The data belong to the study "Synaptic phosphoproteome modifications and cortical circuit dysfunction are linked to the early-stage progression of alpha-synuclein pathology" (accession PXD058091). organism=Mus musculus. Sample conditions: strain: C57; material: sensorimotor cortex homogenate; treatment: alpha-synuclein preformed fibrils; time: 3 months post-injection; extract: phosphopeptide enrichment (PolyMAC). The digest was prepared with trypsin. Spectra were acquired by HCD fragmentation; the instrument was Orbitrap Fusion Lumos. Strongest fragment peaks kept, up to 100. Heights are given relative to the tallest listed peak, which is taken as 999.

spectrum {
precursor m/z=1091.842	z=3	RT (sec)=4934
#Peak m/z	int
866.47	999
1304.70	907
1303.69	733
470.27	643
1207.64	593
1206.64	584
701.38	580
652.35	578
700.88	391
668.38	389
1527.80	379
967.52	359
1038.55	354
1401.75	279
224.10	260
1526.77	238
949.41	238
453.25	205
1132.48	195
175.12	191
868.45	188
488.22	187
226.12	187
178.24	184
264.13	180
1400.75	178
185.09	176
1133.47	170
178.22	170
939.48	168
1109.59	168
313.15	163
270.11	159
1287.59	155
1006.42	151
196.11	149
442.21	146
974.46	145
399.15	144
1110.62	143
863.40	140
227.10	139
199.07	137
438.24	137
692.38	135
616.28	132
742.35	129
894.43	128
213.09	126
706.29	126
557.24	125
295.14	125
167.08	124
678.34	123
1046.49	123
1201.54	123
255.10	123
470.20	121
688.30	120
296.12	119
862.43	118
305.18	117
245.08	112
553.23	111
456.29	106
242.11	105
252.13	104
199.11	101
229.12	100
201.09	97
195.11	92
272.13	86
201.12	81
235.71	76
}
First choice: SPGAFDMSGVGGSLAESVGS[Phospho]PPPAATPTPTPPTR
Assignment confidence: likely, 75%
Not ruled out: SPGAFDMSGVGGSLAES[Phospho]VGSPPPAATPTPTPPTR - long shot, 15%; SPGAFDMSGVGGS[Phospho]LAESVGSPPPAATPTPTPPTR - long shot, 5%
Protein: Epsin-1 (Epn1, Q80VP1)
Fragment assignments (first sequence): 167.08 is b2-H2O, 175.12 is y1, 185.09 is b2, 195.11 is int(PP), 199.11 is int(TP), 201.09 is int(AE), 201.12 is int(SL), 224.10 is b3-H2O, 226.12 is int(PGA), 242.11 is b3, 295.14 is b4-H2O, 313.15 is b4, 438.24 is int(PPAAT), 442.21 is b5-H2O, 453.25 is y4-NH3, 470.27 is y4, 557.24 is b6-H2O, 652.35 is y13(2+), 668.38 is y6, 692.38 is y14-NH3(2+), 700.88 is y14(2+), 701.38 is y14(2+) M+1, 706.29 is b7, 862.43 is y17(2+), 866.47 is y8, 949.41 is b10, 967.52 is y9, 1006.42 is b11, 1038.55 is y10, 1109.59 is y11, 1132.48 is b13-H2O, 1206.64 is y12, 1207.64 is y12 M+1, 1303.69 is y13, 1304.70 is y13 M+1, 1400.75 is y14, 1401.75 is y14 M+1, 1526.77 is y16-H3PO4